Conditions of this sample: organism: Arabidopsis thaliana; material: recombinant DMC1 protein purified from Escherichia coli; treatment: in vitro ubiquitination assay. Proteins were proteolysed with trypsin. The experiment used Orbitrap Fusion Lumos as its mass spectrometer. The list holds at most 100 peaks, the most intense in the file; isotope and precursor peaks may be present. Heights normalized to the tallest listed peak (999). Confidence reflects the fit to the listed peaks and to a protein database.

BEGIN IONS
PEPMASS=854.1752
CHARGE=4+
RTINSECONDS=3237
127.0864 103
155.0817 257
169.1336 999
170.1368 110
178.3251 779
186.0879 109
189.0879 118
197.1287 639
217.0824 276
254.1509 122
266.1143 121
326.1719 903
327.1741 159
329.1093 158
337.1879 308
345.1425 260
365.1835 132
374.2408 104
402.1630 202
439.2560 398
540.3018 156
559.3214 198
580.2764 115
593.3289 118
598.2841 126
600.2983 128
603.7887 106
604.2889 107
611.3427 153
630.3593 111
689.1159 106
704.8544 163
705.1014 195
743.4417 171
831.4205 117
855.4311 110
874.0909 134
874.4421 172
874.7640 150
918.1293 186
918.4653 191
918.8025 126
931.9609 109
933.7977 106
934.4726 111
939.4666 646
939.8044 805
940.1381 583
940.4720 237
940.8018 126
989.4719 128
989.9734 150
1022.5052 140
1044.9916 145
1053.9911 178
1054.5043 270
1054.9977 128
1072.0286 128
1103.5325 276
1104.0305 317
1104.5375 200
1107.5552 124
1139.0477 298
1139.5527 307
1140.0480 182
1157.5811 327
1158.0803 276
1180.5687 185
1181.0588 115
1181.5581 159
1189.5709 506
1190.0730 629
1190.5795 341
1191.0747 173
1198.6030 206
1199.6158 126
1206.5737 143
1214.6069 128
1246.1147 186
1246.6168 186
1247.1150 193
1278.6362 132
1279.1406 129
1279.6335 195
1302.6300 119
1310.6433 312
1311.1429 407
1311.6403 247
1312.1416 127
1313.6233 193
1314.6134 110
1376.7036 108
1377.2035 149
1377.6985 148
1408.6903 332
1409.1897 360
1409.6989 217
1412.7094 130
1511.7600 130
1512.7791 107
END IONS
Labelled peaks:
  374.2408 y3 +NLK
  559.3214 y5 +GQ
  630.3593 y6 +A
  743.4417 y7 +L
  1198.6030 y11
  1313.6233 y12 +D
  1412.7094 y13 +V
  1511.7600 y14 +V
  874.4421 y16^2 +HV
  931.9609 y17^2 +D
  989.4719 y18^2 +D
  1053.9911 y19^2 +E
  1103.5325 y20^2 +V
  1139.0477 y21^2 +A
  1189.5709 y22^2 +T
  1246.1147 y23^2 +I
  1310.6433 y24^2 +E
  874.0909 y24^3
  1408.6903 y26^2 +PV
  939.4666 y26^3
  217.0824 b2 +TD
  345.1425 b3 +Q
  402.1630 b4 +G
  598.2841 b6 +PV
  1044.9916 y19-H2O^2
  1157.5811 y22-CH4SO^2
  1180.5687 y22-H2O^2
  1278.6362 y24-CH4SO^2
  1376.7036 y26-CH4SO^2
  580.2764 b6-H2O
  189.0879 a2
  254.1509 internal-GPV
  326.1719 internal-PVE
  439.2560 internal-PVEI
  540.3018 internal-PVEIT
  611.3427 internal-PVEITA
  327.1741 internal-PVE isotope
  939.8044 y26^3 isotope
  940.1381 y26^3 2nd isotope
  940.4720 y26^3 3rd isotope
  989.9734 y18^2 isotope
  1104.0305 y20^2 isotope
  1104.5375 y20^2 2nd isotope
  1139.5527 y21^2 isotope
  1140.0480 y21^2 2nd isotope
  1158.0803 y22-CH4SO^2 isotope
  1190.0730 y22^2 isotope
  1190.5795 y22^2 2nd isotope
  1191.0747 y22^2 3rd isotope
  1199.6158 y11 isotope
  1246.6168 y23^2 isotope
  1247.1150 y23^2 2nd isotope
  1279.1406 y24-CH4SO^2 isotope
  1279.6335 y24-CH4SO^2 2nd isotope
  1311.1429 y24^2 isotope
  1311.6403 y24^2 2nd isotope
  1312.1416 y24^2 3rd isotope
  1377.2035 y26-CH4SO^2 isotope
  1377.6985 y26-CH4SO^2 2nd isotope
  1409.1897 y26^2 isotope
  1409.6989 y26^2 2nd isotope
Peptide call: TDQGPVPVEITAVEDDHVVVDGNHM(ox)LAGQNLK, high
Modifications: oxidation on M25; Elemental formula: C145H233N41O52S; Theoretical neutral mass: 3412.6569 Da; Mass error: +4.3 ppm; Measured neutral mass: 3412.672 Da; Specificity: one end was not made by the enzyme; Residues whose order the peaks leave open: T1-D2, P5-V6, P7-V8, H17-V18, G22-M25, G28-Q29, N30-K32